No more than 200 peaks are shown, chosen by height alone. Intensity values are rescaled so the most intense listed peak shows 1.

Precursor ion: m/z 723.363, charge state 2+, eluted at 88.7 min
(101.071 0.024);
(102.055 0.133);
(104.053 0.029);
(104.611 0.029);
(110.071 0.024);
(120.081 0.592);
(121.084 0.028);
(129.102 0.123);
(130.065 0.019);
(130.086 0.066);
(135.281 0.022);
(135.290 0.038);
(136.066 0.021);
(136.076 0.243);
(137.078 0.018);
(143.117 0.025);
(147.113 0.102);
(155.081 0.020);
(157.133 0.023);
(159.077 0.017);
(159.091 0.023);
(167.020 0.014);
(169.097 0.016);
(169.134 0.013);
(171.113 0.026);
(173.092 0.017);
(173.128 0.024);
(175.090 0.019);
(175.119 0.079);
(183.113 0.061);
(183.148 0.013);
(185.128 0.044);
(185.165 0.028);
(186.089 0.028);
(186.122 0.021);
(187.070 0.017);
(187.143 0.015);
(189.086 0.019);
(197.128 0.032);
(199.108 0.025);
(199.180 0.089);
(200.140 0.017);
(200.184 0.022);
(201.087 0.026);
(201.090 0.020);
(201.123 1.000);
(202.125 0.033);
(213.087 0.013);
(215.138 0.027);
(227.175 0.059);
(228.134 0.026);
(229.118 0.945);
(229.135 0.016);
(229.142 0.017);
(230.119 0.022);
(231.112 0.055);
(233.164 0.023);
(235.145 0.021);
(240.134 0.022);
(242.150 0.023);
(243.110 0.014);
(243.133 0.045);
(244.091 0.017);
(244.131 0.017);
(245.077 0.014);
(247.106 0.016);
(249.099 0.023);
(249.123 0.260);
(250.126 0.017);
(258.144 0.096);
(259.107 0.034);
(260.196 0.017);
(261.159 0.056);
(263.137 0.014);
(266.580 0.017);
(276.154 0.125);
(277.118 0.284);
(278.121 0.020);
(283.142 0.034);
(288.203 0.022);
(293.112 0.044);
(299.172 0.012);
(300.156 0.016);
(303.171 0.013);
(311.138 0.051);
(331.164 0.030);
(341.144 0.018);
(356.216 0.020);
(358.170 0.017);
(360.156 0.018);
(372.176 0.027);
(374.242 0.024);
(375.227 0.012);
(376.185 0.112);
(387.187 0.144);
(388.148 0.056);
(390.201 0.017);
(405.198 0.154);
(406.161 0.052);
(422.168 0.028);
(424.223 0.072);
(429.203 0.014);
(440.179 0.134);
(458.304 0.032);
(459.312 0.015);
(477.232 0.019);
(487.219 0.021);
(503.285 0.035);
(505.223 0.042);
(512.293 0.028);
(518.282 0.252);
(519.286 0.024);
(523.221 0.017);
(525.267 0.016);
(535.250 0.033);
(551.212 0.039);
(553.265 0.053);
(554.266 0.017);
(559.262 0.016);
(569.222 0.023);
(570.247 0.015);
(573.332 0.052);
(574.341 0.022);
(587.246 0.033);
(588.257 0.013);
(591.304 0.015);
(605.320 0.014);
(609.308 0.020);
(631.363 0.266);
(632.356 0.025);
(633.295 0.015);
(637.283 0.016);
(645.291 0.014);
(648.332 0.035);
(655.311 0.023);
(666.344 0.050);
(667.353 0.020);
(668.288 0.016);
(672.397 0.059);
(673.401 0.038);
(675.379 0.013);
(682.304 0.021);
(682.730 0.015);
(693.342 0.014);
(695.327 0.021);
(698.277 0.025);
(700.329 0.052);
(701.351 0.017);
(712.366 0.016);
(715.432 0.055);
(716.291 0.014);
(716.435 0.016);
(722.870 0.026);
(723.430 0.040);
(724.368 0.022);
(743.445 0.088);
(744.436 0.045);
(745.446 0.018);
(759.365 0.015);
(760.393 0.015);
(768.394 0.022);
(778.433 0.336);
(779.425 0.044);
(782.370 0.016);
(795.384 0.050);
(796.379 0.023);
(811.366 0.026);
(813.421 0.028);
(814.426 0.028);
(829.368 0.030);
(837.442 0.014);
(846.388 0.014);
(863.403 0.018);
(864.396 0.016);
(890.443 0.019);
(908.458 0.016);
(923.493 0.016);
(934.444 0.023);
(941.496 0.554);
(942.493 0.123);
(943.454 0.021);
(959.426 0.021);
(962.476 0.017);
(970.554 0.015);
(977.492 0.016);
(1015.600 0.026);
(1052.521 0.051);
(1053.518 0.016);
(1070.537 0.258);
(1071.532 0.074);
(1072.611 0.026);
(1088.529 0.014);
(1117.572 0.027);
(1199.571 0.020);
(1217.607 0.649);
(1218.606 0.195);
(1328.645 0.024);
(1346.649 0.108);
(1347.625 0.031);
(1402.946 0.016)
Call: VEFEYFLLEEK
Certainty: 99%
Could also be: nothing close
Theoretical neutral mass: 1444.7126 Da | Intensity explained: 71% | Cleavages seen: 10 of 10 | Precursor neutral mass: 1444.711 Da | Stretches of unproven order: none
Assigned peaks:
y1 +K: 147.113
y2 +E: 276.154
y3 +E: 405.198
y4 +L: 518.282
y5 +L: 631.363
y6 +F: 778.433
y7 +Y: 941.496
y8 +E: 1070.537
y9 +F: 1217.607
y9(2+): 609.308
y10 +E: 1346.649
b2 +VE: 229.118
b3 +F: 376.185
b4 +E: 505.223
b5 +Y: 668.288
y1-H2O: 129.102
y1-NH3: 130.086
y2-H2O: 258.144
y3-H2O: 387.187
y7-H2O: 923.493
y8-H2O: 1052.521
y10-H2O: 1328.645
b4-H2O: 487.219
a2: 201.123
a4: 477.232
internal LE-CO: 215.138
internal FL-CO: 233.164
internal LE: 243.133
internal EF-CO: 249.123
internal EF-H2O: 259.107
internal FL: 261.159
internal EF: 277.118
internal YF-CO: 283.142
internal EY: 293.112
internal YF: 311.138
internal LLE: 356.216
internal LEE: 372.176
internal FLL: 374.242
internal EFE-H2O: 388.148
internal EFE: 406.161
internal FEY-H2O: 422.168
internal YFL: 424.223
internal FEY: 440.179
internal FLLE: 503.285
internal EYFL: 553.265
internal EFEY: 569.222
internal FEYF: 587.246
Imm-E: 102.055
Imm-F: 120.081
Imm-Y: 136.076
Imm-F M+1: 121.084
Imm-Y M+1: 137.078
a2 M+1: 202.125
b2 M+1: 230.119
internal EF-CO M+1: 250.126
internal EF M+1: 278.121
y4 M+1: 519.286
internal EYFL M+1: 554.266
y7 M+1: 942.493
y8-H2O M+1: 1053.518
y8 M+1: 1071.532
y9 M+1: 1218.606
Probable co-eluting peptide: ILSQDKEYFANLAVDAVLR/3 at m/z 722.39, with y1 175.119, b2 227.175, y2 288.203, y4 458.304, y5 573.332, y7 743.445, b7 814.426, b8 977.492

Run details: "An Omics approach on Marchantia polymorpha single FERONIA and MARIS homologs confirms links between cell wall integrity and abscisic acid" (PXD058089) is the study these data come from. Sample: Marchantia polymorpha. Conditions of this sample: run type: fraction series; material: thallus with rhizoids; pooled conditions: Tak-1, Tak-2, Mpfer-1, Mpmri-1; extract: strong cation exchange fractionation; fraction: SCX fraction 8. The sample was digested using trypsin. MS instrument: Q Exactive Plus | fragmentation: HCD.